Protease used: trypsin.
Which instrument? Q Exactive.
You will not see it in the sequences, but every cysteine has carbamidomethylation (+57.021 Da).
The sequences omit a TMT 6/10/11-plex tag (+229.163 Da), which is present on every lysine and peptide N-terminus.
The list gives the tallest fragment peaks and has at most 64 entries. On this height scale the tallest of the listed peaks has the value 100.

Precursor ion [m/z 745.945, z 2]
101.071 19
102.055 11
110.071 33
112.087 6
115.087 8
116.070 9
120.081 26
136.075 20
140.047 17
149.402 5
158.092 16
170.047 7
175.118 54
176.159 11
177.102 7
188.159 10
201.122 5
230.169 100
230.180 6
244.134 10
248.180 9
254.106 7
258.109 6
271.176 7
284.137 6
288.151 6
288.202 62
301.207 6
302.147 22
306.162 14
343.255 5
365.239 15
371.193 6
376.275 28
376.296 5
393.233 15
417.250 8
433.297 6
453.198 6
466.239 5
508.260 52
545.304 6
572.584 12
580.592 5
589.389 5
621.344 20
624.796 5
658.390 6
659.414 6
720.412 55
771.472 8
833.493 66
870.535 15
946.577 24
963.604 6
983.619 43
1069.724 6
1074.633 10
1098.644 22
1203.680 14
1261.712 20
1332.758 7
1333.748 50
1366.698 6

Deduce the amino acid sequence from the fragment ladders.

The precursor is at m/z 745.945, its charge is 2+, and its neutral mass is 1489.875 Da.

y ladder, read from the C-terminal end, beginning with water plus a proton (19.018):
y1 175.118: +156.100 = R
y2 288.202: +113.084 = L/I
y3 417.250: +129.048 = E
y4 545.304: +128.054 = Q
y5 658.390: +113.086 = L/I
y6 771.472: +113.082 = L/I
y7 870.535: +99.063 = V
y8 983.619: +113.084 = L/I
y9 1098.644: +115.025 = D
From the last y ion to the whole peptide (MH+): 392.24 = Y with the terminal +229.16

For the b series, read from the N-terminus and start from a proton (1.007):
b1 393.233: +392.226 = Y with the terminal +229.16
b2 508.260: +115.027 = D
b3 621.344: +113.084 = L/I
b4 720.412: +99.068 = V
b5 833.493: +113.081 = L/I
b6 946.577: +113.084 = L/I
b7 1074.633: +128.056 = Q
b8 1203.680: +129.047 = E
Between the last b ion and the whole peptide (MH+ - H2O): 269.19 = tentatively L/I + R, order unknown

The assignment is YDIVLIQEIR, and calculation gives its mass as 1489.871 Da. Note that the steps do not separate L from I.

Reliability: 0.99
Explained peaks: 101.071: imm. Q, 102.055: imm. E, 112.087: imm. R-NH3, 136.075: imm. Y, 158.092: y1-NH3, 175.118: y1, 230.169: cleaved tag, 258.109: internal QE, 271.176: y2-NH3, 288.202: y2, 365.239: a1, 371.193: internal IQE, 393.233: b1, 417.250: y3, 508.260: b2, 545.304: y4, 621.344: b3, 658.390: y5, 720.412: b4, 771.472: y6, 833.493: b5, 870.535: y7, 946.577: b6, 983.619: y8, 1074.633: b7, 1098.644: y9, 1203.680: b8